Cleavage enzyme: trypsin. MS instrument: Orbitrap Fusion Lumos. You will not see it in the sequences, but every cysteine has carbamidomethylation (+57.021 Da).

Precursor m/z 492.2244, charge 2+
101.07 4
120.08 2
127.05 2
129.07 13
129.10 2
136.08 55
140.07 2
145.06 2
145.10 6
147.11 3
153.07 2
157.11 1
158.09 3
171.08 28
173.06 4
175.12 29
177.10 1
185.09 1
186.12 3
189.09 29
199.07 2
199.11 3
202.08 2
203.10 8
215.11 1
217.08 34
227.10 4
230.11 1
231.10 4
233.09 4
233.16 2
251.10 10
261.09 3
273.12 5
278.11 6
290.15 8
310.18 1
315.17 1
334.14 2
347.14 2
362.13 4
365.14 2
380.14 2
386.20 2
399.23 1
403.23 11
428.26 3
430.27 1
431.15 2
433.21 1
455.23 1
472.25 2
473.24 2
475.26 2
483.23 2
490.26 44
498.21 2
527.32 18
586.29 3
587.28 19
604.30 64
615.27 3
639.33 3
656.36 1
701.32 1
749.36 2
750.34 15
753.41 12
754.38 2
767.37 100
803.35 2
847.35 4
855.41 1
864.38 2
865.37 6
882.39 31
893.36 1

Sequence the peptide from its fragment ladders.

From precursor m/z 492.2244 and charge 2+, the neutral mass comes to 982.434 Da.

Start at 19.018 (water plus a proton) and follow the y series from the C-terminus:
y1 175.12: +156.10 = R
y2 290.15: +115.03 = D
y3 403.23: +113.08 = L/I
y4 490.26: +87.03 = S
y5 604.30: +114.04 = N
y6 767.37: +163.07 = Y
y7 882.39: +115.02 = D
From the last y ion to the whole peptide (MH+): 101.05 = T

Starting from a proton (1.007), the b series reads from the N-terminus:
b2 217.08: +216.07 = tentatively D + T, or E + S, order unknown
b3 380.14: +163.06 = Y

TDYNSLDR, calculated mass 982.436 Da, is the peptide that was matched. The ladders do not distinguish L from I.

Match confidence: 99%
Ions assigned:
- y(1), 175.12
- y(2), 290.15
- y(3), 403.23
- y(4), 490.26
- y(5), 604.30
- y(6), 767.37
- y(7), 882.39
- b(2), 217.08
- b(3), 380.14
- y(1)-H2O, 157.11
- y(1)-NH3, 158.09
- y(2)-NH3, 273.12
- y(3)-NH3, 386.20
- y(4)-H2O, 472.25
- y(4)-NH3, 473.24
- y(5)-H2O, 586.29
- y(5)-NH3, 587.28
- y(6)-H2O, 749.36
- y(6)-NH3, 750.34
- y(7)-H2O, 864.38
- y(7)-NH3, 865.37
- b(2)-H2O, 199.07
- b(3)-H2O, 362.13
- a(2), 189.09
- internal NS, 202.08
- internal YN, 278.11
- internal NSL, 315.17
- internal YNS-H2O, 347.14
- internal YNS, 365.14
- imm(Y), 136.08